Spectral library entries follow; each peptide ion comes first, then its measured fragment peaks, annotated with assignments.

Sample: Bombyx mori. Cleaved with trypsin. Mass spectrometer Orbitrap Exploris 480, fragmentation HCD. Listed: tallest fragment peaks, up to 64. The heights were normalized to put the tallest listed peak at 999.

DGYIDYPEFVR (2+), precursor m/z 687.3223
[145.061,46] a2;[147.113,422];[159.092,68];[169.097,43];[173.056,66] b2;[175.119,346] y1;[183.113,49];[183.150,88]
[186.125,46];[201.124,999];[211.145,45];[217.135,52];[227.102,67];[229.119,695];[245.129,101];[246.129,58]
[246.182,173];[249.160,117];[251.104,52];[283.142,57];[291.100,75];[301.151,53];[308.126,74] a3;[330.167,50]
[336.120,404] b3;[342.208,78];[344.200,68];[374.172,65] PEF internal;[392.184,51] YID internal;[414.237,70];[421.259,89] y3;[459.278,105]
[472.327,209];[490.304,533];[516.792,218];[543.281,106];[573.335,156];[601.334,53];[619.346,106];[628.280,47]
[630.328,73] y5-NH3;[644.380,63];[647.354,594] y5;[656.368,84];[660.383,46];[699.310,81];[700.324,50];[732.433,133]
[787.403,74];[793.399,44];[810.416,733] y6;[867.510,62];[884.474,86];[886.470,106];[898.454,44];[899.468,54]
[917.550,142];[918.570,70];[925.444,798] y7;[1014.571,45];[1032.576,509];[1038.526,336] y8;[1128.609,75];[1145.664,126]
Probability: 99%

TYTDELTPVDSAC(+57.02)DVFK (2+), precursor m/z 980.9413
[175.120,91];[201.106,26];[217.082,54];[229.096,48];[237.124,208] a2;[245.077,36];[246.128,48];[265.119,111] b2
[272.172,108];[294.182,47] y2;[312.156,27] PVD internal;[346.126,88] TDE internal;[358.162,27] DEL internal;[366.167,31] b3;[373.221,135];[374.218,32]
[441.199,29];[459.211,46] TDEL internal;[463.182,25] b4-H2O;[481.192,35] b4;[542.248,29];[569.346,87];[591.174,28];[592.229,45] b5-H2O
[610.236,40] b5;[622.370,27];[649.372,52];[657.368,47];[666.395,999];[668.307,41] y5;[688.187,25];[705.318,36]
[706.195,50];[739.346,28] y6;[745.283,88];[788.356,29];[806.362,30] b7-H2O;[817.223,27];[826.378,86] y7;[835.245,30]
[844.357,46];[846.323,25];[852.476,236];[867.410,38];[923.515,123];[936.502,26];[941.408,68] y8;[962.493,53]
[963.481,83];[1019.320,25];[1024.560,112];[1057.552,46];[1072.354,31];[1090.361,43];[1125.609,105];[1137.528,522] y10
[1194.552,25];[1238.576,203] y11;[1243.636,48];[1244.630,84];[1254.640,48];[1351.661,63] y12;[1369.678,68];[1696.767,27] y15
Probability: 90%

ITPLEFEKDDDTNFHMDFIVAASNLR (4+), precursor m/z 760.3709
[211.145,272] PL internal;[215.140,386] b2;[216.099,89] TN internal;[233.129,211];[243.134,105] LE internal;[261.125,174];[277.119,49] EF internal;[288.204,56] y2
[294.183,52] b3-H2O;[340.188,258] PLE internal;[374.211,65];[402.249,68] y3;[487.259,67] PLEF internal;[489.280,379] y4;[560.317,589] y5;[576.806,52]
[612.260,152];[616.297,83] PLEFE internal;[631.355,999] y6;[651.951,66];[687.356,75] y12 2+;[698.856,166];[710.355,65];[730.424,587] y7
[780.855,52];[794.851,99];[843.512,142] y8;[860.379,67];[872.403,61];[889.951,416];[910.473,54];[917.888,246]
[926.464,49];[942.117,149] y24 3+;[943.108,62];[954.471,107];[974.429,48];[977.422,143];[990.580,145] y9;[991.402,287]
[991.920,294];[1011.015,184];[1024.957,64] b17 2+;[1025.455,96] b17 2+ M+1;[1033.964,51];[1034.468,73];[1040.982,65] y18 2+;[1047.967,156]
[1089.480,68] b18-H2O 2+;[1092.561,94];[1093.044,48];[1097.504,54];[1098.492,121] b18 2+;[1105.040,70];[1105.596,286] y10;[1106.014,48]
[1169.545,48] y20 2+;[1172.581,66];[1236.646,244] y11;[1243.083,55] y21 2+;[1303.635,48];[1304.599,78];[1373.704,71] y12;[1451.634,97]
Probability: 99%